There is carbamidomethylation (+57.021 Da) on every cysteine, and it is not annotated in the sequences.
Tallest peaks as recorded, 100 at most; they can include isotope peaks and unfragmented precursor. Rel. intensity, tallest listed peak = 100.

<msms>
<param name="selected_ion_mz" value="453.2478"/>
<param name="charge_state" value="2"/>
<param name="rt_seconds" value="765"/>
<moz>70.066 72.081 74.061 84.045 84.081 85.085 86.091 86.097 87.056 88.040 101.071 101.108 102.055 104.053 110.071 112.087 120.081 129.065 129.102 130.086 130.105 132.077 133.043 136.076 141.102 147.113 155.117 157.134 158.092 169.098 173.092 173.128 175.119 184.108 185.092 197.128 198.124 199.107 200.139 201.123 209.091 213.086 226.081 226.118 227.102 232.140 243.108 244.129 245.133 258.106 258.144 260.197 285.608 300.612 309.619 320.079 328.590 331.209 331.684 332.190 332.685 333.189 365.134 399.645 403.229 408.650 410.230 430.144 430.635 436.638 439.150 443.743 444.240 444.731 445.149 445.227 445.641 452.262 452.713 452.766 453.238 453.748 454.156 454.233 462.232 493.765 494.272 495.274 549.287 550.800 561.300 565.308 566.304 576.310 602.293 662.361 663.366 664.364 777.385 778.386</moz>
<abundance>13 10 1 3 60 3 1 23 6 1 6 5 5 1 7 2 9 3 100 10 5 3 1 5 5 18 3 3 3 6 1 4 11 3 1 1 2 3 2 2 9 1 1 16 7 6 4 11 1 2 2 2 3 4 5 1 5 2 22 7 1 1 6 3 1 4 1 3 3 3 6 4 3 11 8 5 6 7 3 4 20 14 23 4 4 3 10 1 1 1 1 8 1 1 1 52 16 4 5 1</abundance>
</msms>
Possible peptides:
* KDPAYVGR	0.99
Mods: none
Formula: C40H64N12O12
Matched intensity: 40%
Bonds covered: 7 of 7
Residues whose order the peaks leave open: none
Ions assigned: 175.119 [y_1], 232.140 [y_2], 331.209 [y_3], 494.272 [y_4], 565.308 [y_5], 662.361 [y_6], 331.684 [y_6²⁺], 777.385 [y_7], 244.129 [b_2], 158.092 [y_1-NH3], 226.118 [b_2-H2O], 227.102 [b_2-NH3], 101.108 [a_1], 444.731 [prec-NH3²⁺], 70.066 [imm. P], 72.081 [imm. V], 84.081 [imm. K-NH3], 88.040 [imm. D], 112.087 [imm. R-NH3], 136.076 [imm. Y], 85.085 [imm. K-NH3 13C], 245.133 [b_2 13C], 495.274 [y_4 13C], 663.366 [y_6 13C], 664.364 [y_6 13C2], 778.386 [y_7 13C]

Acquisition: Protein cleavage by trypsin.